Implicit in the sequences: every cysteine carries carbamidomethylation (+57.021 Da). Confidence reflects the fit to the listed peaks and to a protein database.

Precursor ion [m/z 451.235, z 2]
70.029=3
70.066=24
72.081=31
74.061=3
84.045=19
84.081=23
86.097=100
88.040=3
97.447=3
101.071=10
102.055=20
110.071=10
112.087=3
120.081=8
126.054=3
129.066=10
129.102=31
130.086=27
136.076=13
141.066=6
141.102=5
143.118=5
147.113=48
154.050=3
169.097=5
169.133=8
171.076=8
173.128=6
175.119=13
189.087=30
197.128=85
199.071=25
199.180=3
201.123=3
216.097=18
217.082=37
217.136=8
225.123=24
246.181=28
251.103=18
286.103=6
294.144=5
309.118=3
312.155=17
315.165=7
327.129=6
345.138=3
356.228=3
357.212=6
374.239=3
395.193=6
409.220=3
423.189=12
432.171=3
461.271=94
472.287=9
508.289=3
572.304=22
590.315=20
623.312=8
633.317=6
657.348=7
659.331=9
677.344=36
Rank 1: (-17.03)-QLSESQVK (very high, 99%)
Molecular formula: C38H64N10O15
Calculated monoisotopic mass: 900.4553 Da
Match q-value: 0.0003
Source protein: Serine/threonine-protein phosphatase 2A catalytic subunit alpha isoform (Ppp2ca, P63330)
Neutral mass: 900.455 Da
Residues the ladder does not order: Q1-L2
Peak labels:
| m/z | ion |
|---|---|
| 147.113 | y1 |
| 246.181 | y2 |
| 374.239 | y3 |
| 461.271 | y4 |
| 590.315 | y5 |
| 677.344 | y6 |
| 225.123 | b2 |
| 312.155 | b3 |
| 129.102 | y1-H2O |
| 130.086 | y1-NH3 |
| 356.228 | y3-H2O |
| 357.212 | y3-NH3 |
| 572.304 | y5-H2O |
| 659.331 | y6-H2O |
| 294.144 | b3-H2O |
| 423.189 | b4-H2O |
| 84.045 | a1 |
| 197.128 | a2 |
| 173.128 | internal LS-CO |
| 189.087 | internal SE-CO |
| 199.071 | internal SE-H2O |
| 201.123 | internal LS |
| 216.097 | internal SQ |
| 217.082 | internal SE |
| 315.165 | internal SQV |
| 327.129 | internal ESQ-H2O |
| 345.138 | internal ESQ |
| 432.171 | internal SESQ |
| 72.081 | Imm-V |
| 84.081 | Imm-K-NH3 |
| 86.097 | Imm-L/I |
| 101.071 | Imm-Q |
| 102.055 | Imm-E |

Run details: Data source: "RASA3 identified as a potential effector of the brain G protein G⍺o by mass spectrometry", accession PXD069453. Sample species: Mus musculus. Recorded for this sample: material: whole brain lysate immunoprecipitate; treatment: control IgG IP; extract: gel plug in-gel tryptic digest. Cleavage enzyme: trypsin. Fragmentation by HCD; spectra measured on Q Exactive Plus.